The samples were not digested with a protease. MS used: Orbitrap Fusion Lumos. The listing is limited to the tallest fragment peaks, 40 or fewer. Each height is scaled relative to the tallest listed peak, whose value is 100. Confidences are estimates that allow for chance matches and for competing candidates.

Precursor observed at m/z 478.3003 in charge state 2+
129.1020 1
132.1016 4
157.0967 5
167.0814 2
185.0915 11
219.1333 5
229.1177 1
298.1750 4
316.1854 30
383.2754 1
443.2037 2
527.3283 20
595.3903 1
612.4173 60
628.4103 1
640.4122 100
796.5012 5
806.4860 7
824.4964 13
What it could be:
1. RLISGLPSL (good)
2. VIRSALPSL (speculative)
Precursor mass error: -0.2 ppm; Explained intensity: 98%; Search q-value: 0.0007; Residues whose order the peaks leave open: R1-I3, S4-G5
Peak assignments for the first candidate:
129.1020 1 n/a
132.1016 4 y1
157.0967 5 int. PS-CO
167.0814 2 int. PS-H2O
185.0915 11 int. PS
219.1333 5 y2
229.1177 1 n/a
298.1750 4 y3-H2O
316.1854 30 y3
383.2754 1 b3
443.2037 2 n/a
527.3283 20 b5
595.3903 1 n/a
612.4173 60 a6
628.4103 1 n/a
640.4122 100 b6
796.5012 5 a8
806.4860 7 b8-H2O
824.4964 13 b8